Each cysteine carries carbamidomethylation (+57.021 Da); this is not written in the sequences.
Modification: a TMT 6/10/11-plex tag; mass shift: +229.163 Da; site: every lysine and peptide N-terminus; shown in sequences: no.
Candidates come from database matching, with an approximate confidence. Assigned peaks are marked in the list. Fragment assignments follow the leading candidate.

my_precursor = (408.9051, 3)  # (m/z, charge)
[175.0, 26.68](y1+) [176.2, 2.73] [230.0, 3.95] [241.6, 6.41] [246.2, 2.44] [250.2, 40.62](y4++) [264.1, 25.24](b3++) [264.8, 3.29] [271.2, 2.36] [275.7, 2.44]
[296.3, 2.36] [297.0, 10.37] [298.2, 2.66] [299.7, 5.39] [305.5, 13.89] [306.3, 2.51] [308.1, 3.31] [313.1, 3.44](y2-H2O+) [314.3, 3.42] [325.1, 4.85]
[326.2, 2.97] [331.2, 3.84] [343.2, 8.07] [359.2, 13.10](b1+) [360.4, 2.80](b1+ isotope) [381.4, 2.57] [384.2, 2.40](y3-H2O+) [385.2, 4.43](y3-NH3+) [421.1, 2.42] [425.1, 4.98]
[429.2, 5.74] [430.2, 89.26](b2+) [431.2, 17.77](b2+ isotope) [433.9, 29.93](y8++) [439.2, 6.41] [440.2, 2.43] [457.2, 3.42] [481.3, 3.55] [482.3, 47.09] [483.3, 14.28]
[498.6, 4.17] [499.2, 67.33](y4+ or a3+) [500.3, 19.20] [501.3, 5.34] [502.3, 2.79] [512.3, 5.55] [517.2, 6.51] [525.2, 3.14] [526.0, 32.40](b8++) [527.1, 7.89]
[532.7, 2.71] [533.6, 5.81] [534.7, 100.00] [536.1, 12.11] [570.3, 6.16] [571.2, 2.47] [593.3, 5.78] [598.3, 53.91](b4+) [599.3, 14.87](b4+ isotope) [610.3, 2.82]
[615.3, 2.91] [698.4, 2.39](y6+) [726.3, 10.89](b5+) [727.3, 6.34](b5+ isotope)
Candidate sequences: {"EAPAQPARR": "confident, 99%"}
Modified residues: only the fixed ones
Elemental formula: C49[13C]4H90N17[15N]O15
Monoisotopic mass: 1223.6938 Da
Matched intensity: 54%
Cleavages seen: 6 of 8
Source protein: Casein kinase I (PECAL_2P14420, A0A8J2WV06)
Protein's organism: Pelagomonas calceolata
Precursor neutral mass: 1223.693 Da

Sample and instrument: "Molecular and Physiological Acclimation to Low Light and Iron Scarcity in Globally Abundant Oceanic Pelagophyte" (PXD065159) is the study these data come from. Sample source (organism): Pelagomonas calceolata. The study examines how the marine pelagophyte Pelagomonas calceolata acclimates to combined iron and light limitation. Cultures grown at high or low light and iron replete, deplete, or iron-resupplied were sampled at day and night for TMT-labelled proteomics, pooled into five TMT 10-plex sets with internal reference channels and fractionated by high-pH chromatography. Sample details: strain: CCMP1756; material: cells; medium: Aquil synthetic seawater; mixed conditions: iron replete, deplete and resupply at high and low light, day and night, plus pooled reference; fraction: 9. Proteolysis was carried out with trypsin. Instrument: LTQ Orbitrap Velos (fragmentation by CID). Expect fragment mass errors of up to 0.5 m/z.